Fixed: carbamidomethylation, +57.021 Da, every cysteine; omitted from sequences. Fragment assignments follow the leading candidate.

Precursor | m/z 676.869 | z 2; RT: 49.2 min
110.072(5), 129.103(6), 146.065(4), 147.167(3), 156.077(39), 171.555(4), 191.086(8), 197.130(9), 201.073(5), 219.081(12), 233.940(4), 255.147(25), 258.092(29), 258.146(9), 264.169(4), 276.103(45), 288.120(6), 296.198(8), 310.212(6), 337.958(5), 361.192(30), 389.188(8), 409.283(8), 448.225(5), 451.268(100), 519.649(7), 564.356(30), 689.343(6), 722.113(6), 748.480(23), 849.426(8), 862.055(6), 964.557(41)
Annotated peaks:
y1 156.077
y2 255.147
y4 451.268
y5 564.356
y7 748.480
y9 964.557
b2 219.081
b3 276.103
b4 389.188
b2-H2O 201.073
b3-H2O 258.092
a2 191.086
a4 361.192
int(PV) 197.130
int(SGL) 258.146
int(SEA) 288.120
int(PVV) 296.198
int(LPVV) 409.283
imm(H) 110.072
Best match: MSGLSEALLPVVH
How sure: 99%
PTMs: none
Chemical formula: C60H101N15O18S
Calculated mass: 1351.7170 Da
Matched intensity: 86%
Bonds covered: 8 of 12
Source protein: Sorting nexin-7 (SNX7, Q9UNH6)
Species: Homo sapiens
Measured neutral mass: 1351.723 Da
Stretches of unproven order: M1-S2, S5-E6, A7-L8, P10-V11

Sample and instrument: The origin of the sample is Homo sapiens. Dissociation method: HCD.